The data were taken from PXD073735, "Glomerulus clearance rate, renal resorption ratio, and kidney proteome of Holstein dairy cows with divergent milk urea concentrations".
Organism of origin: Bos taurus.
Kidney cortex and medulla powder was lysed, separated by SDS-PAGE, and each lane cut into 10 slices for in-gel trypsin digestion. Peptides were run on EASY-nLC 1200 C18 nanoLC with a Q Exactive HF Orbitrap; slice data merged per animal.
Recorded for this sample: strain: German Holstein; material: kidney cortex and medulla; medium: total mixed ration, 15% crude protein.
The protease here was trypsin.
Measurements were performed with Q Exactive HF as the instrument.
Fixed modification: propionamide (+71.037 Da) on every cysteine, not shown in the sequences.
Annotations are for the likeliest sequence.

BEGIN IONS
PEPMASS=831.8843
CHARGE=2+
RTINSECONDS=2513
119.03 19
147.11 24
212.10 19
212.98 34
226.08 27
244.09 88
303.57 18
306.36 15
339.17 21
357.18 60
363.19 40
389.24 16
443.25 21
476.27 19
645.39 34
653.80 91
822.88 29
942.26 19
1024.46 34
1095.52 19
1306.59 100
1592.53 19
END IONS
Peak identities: 1306.59 y12, 653.80 y12^2+, 244.09 b2, 357.18 b3, 363.19 y3, 1024.46 y9, 822.88 precursor-H2O^2+, 226.08 b2-H2O, 147.11 y1, 339.17 b3-H2O, 476.27 y4, 212.10 internal PN
Hits:
1. QDLPNAM[Dioxidation]NAAEITDK, 85%
2. anything else, 15%
Explained intensity: 72% | Bonds covered: 6 of 14 | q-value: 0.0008 | Neutral mass: 1661.754 Da | Stretches of unproven order: Q1-D2, P4-A6, M7-E11, T13-D14